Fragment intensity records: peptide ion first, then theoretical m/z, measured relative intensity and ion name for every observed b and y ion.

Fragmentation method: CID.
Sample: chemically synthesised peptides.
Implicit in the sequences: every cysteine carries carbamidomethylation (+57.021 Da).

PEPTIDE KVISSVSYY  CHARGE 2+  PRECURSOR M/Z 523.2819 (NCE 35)
182.081 410 y(1)
228.171 40 b(2)
341.255 400 b(3)
345.145 529 y(2)
428.287 110 b(4)
432.177 410 y(3)
515.319 140 b(5)
531.245 60 y(4)
614.387 589 b(6)
618.277 90 y(5)
701.419 539 b(7)
705.309 360 y(6)
818.393 80 y(7)
864.483 999 b(8)

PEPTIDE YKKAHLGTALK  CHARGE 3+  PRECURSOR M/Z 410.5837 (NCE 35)
130.602 20 y(2)²⁺
147.113 130 y(1)
260.197 30 y(2)
292.166 200 b(2)
301.697 60 y(6)²⁺
314.682 380 b(5)²⁺
331.234 20 y(3)
370.227 130 y(7)²⁺
371.224 509 b(6)²⁺
399.735 350 b(7)²⁺
420.261 20 b(3)
432.282 70 y(4)
450.259 100 b(8)²⁺
469.793 849 y(9)²⁺
485.777 230 b(9)²⁺
489.303 470 y(5)
491.298 50 b(4)
533.840 450 y(10)²⁺
542.319 999 b(10)²⁺
602.387 280 y(6)
628.357 90 b(5)
739.446 40 y(7)
741.441 30 b(6)
810.483 60 y(8)
938.578 10 y(9)
970.547 10 b(9)

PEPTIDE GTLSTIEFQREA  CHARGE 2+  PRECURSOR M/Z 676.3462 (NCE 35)
272.160 50 b(3)
359.193 20 b(4)
375.199 290 y(3)
460.240 60 b(5)
497.254 20 y(8)²⁺
503.257 270 y(4)
540.770 40 y(9)²⁺
567.301 230 b(10)²⁺
573.324 320 b(6)
597.312 50 y(10)²⁺
631.822 749 b(11)²⁺
647.836 30 y(11)²⁺
650.326 549 y(5)
702.367 80 b(7)
779.368 999 y(6)
849.435 50 b(8)
892.452 440 y(7)
977.494 100 b(9)
993.500 220 y(8)
1080.532 150 y(9)
1133.595 150 b(10)

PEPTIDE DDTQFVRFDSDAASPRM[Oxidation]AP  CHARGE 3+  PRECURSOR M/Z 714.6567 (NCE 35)
294.152 60 y(5)²⁺
332.109 48 b(3)
334.143 12 y(3)
337.668 108 y(6)²⁺
373.187 36 y(7)²⁺
408.705 36 y(8)²⁺
431.706 12 b(7)²⁺
460.167 72 b(4)
466.219 36 y(9)²⁺
490.244 169 y(4)
509.735 48 y(10)²⁺
562.754 72 b(9)²⁺
567.248 36 y(11)²⁺
587.297 638 y(5)
606.270 120 b(10)²⁺
607.236 108 b(5)
640.782 96 y(12)²⁺
663.784 120 b(11)²⁺
674.329 674 y(6)
699.302 999 b(12)²⁺
706.304 241 b(6)
734.821 566 b(13)²⁺
745.366 325 y(7)
768.367 156 y(14)²⁺
778.337 782 b(14)²⁺
816.403 120 y(8)
826.863 36 b(15)²⁺
841.901 108 y(15)²⁺
862.405 84 b(7)
904.914 48 b(16)²⁺
905.931 229 y(16)²⁺
931.430 84 y(9)
956.455 144 y(17)²⁺
978.431 325 b(17)²⁺
1009.474 48 b(8)
1013.968 951 y(18)²⁺
1018.462 144 y(10)
1124.501 72 b(9)
1211.533 36 b(10)
1326.560 24 b(11)
1397.597 48 b(12)
1468.634 36 b(13)
1555.666 24 b(14)

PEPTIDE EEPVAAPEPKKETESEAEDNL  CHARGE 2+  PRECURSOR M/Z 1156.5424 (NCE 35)
356.145 20 b(3)
455.214 30 b(4)
490.214 10 y(4)
561.251 50 y(5)
597.288 200 b(6)
690.294 20 y(6)
694.341 20 b(7)
768.383 10 b(14)²⁺
777.326 70 y(7)
809.876 20 y(14)²⁺
823.383 80 b(8)
858.402 130 y(15)²⁺
876.420 30 b(16)²⁺
893.921 110 y(16)²⁺
906.369 30 y(8)
911.939 60 b(17)²⁺
920.436 90 b(9)
929.439 170 y(17)²⁺
976.460 240 b(18)²⁺
978.973 30 y(18)²⁺
1007.416 60 y(9)
1027.500 999 y(19)²⁺
1033.974 809 b(19)²⁺
1048.531 30 b(10)
1090.995 190 b(20)²⁺
1092.021 250 y(20)²⁺
1176.626 50 b(11)
1264.554 50 y(11)
1305.668 60 b(12)
1406.716 80 b(13)
1489.702 350 y(13)
1535.759 170 b(14)
1618.744 20 y(14)
1622.791 30 b(15)
1715.797 509 y(15)
1751.833 130 b(16)
1786.834 110 y(16)
1822.870 70 b(17)
1857.871 70 y(17)
1956.940 20 y(18)

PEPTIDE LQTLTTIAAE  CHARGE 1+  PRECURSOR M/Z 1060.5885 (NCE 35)
343.198 42 b(3)
456.282 42 b(4)
504.266 83 y(5)
557.329 83 b(5)
605.314 187 y(6)
658.377 229 b(6)
718.398 312 y(7)
771.461 999 b(7)
819.446 125 y(8)
842.498 603 b(8)
913.535 978 b(9)

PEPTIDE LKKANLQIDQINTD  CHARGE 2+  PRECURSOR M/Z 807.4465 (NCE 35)
242.186 30 b(2)
349.135 70 y(3)
370.281 30 b(3)
398.756 10 b(7)²⁺
441.318 50 b(4)
455.298 30 b(8)²⁺
462.219 30 y(4)
555.361 170 b(5)
576.840 80 b(10)²⁺
590.278 270 y(5)
633.382 230 b(11)²⁺
668.445 400 b(6)
686.857 150 y(12)²⁺
690.404 639 b(12)²⁺
705.305 120 y(6)
740.928 649 b(13)²⁺
750.904 330 y(13)²⁺
796.504 190 b(7)
818.389 50 y(7)
909.588 679 b(8)
946.448 90 y(8)
1024.615 999 b(9)
1059.532 90 y(9)
1152.674 210 b(10)
1173.575 40 y(10)
1244.612 90 y(11)
1265.758 579 b(11)
1372.707 150 y(12)
1379.801 30 b(12)

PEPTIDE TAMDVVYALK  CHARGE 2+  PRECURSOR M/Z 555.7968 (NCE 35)
173.092 140 b(2)
260.197 30 y(2)
304.133 50 b(3)
331.234 60 y(3)
419.159 110 b(4)
469.754 400 y(8)²⁺
494.297 210 y(4)
505.273 30 y(9)²⁺
518.228 120 b(5)
593.366 320 y(5)
617.296 90 b(6)
692.434 170 y(6)
780.360 40 b(7)
807.461 410 y(7)
851.397 20 b(8)
938.502 999 y(8)
964.481 90 b(9)
1009.539 20 y(9)

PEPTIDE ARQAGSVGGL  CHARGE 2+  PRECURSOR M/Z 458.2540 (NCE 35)
132.102 70 y(1)
189.123 220 y(2)
228.146 100 b(2)
246.145 420 y(3)
335.685 20 b(7)²⁺
345.213 220 y(4)
356.204 80 b(3)
364.196 80 b(8)²⁺
392.707 330 b(9)²⁺
422.735 20 y(9)²⁺
427.241 250 b(4)
432.245 110 y(5)
484.263 100 b(5)
489.267 130 y(6)
560.304 50 y(7)
571.295 270 b(6)
670.363 999 b(7)
688.362 50 y(8)
727.385 410 b(8)
784.406 270 b(9)

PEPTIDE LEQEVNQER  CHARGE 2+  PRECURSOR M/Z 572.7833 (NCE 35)
175.119 60 y(1)
243.134 209 b(2)
304.162 239 y(2)
371.193 194 b(3)
432.220 119 y(3)
451.720 775 y(7)²⁺
500.235 253 b(4)
516.241 60 y(8)²⁺
546.263 999 y(4)
599.304 298 b(5)
645.331 388 y(5)
713.346 45 b(6)
774.374 403 y(6)
841.405 60 b(7)
902.433 611 y(7)
1031.475 15 y(8)

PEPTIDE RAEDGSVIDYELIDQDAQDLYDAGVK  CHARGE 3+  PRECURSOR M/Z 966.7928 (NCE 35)
303.203 159 y(3)
357.188 34 b(3)
358.172 23 b(7)²⁺
374.240 148 y(4)
383.211 23 y(7)²⁺
414.714 23 b(8)²⁺
440.724 11 y(8)²⁺
472.215 125 b(4)
489.267 511 y(5)
504.753 34 y(9)²⁺
529.237 23 b(5)
540.272 45 y(10)²⁺
553.759 57 b(10)²⁺
597.786 45 y(11)²⁺
616.269 79 b(6)
618.281 250 b(11)²⁺
652.330 760 y(6)
661.815 68 y(12)²⁺
674.823 534 b(12)²⁺
715.337 182 b(7)
719.328 102 y(13)²⁺
731.365 340 b(13)²⁺
765.414 272 y(7)
775.870 114 y(14)²⁺
788.878 170 b(14)²⁺
828.421 318 b(8)
832.412 216 y(15)²⁺
852.907 272 b(15)²⁺
880.441 704 y(8)
896.934 102 y(16)²⁺
910.421 454 b(16)²⁺
943.448 488 b(9)
945.939 454 b(17)²⁺
978.465 23 y(17)²⁺
1008.500 375 y(9)
1009.969 250 b(18)²⁺
1035.979 23 y(18)²⁺
1067.482 329 b(19)²⁺
1079.537 397 y(10)
1092.521 57 y(19)²⁺
1106.511 295 b(10)
1124.024 613 b(20)²⁺
1142.055 45 y(20)²⁺
1185.571 68 y(21)²⁺
1194.564 534 y(11)
1205.556 818 b(21)²⁺
1214.082 79 y(22)²⁺
1235.554 352 b(11)
1263.069 340 b(22)²⁺
1271.595 23 y(23)²⁺
1298.588 999 b(23)²⁺
1322.622 136 y(12)
1327.099 102 b(24)²⁺
1336.116 45 y(24)²⁺
1348.638 318 b(12)
1371.635 23 y(25)²⁺
1376.633 601 b(25)²⁺
1437.649 420 y(13)
1461.722 261 b(13)
1550.733 91 y(14)
1576.749 91 b(14)
1663.817 34 y(15)
1890.872 11 b(17)